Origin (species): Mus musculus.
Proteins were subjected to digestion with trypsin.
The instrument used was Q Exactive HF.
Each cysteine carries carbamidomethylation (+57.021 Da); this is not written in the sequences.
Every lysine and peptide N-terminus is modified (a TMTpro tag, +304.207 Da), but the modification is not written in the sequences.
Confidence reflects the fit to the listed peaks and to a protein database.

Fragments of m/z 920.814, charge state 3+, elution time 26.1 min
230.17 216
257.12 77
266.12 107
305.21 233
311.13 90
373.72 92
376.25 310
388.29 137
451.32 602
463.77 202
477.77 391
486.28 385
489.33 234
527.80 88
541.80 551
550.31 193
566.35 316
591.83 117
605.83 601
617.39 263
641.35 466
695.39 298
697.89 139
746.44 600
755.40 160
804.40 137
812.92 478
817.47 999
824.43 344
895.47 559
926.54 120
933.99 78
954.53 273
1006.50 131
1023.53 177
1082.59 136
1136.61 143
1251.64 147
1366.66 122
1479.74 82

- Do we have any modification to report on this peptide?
  No, there is none to report.

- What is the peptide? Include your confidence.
  ALQEAHQQALDDLQAEEDK [very high]

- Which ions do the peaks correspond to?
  [(257.12, "QQ internal"), (266.12, "HQ internal"), (305.21, "whole tag"), (376.25, "b1"), (451.32, "y1"), (477.77, "b6 2+"), (489.33, "b2"), (541.80, "b7 2+"), (566.35, "y2"), (605.83, "b8 2+"), (617.39, "b3"), (641.35, "b9 2+"), (695.39, "y3"), (697.89, "b10 2+"), (746.44, "b4"), (755.40, "b11 2+"), (804.40, "b12-NH3 2+"), (812.92, "b12 2+"), (817.47, "b5"), (824.43, "y4"), (895.47, "y5"), (926.54, "a6"), (954.53, "b6"), (1006.50, "y6-NH3"), (1023.53, "y6"), (1082.59, "b7"), (1136.61, "y7"), (1251.64, "y8"), (1366.66, "y9"), (1479.74, "y10")]

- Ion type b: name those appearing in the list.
  b1, b2, b3, b4, b5, b6, b7, b8, b9, b10, b11 and b12.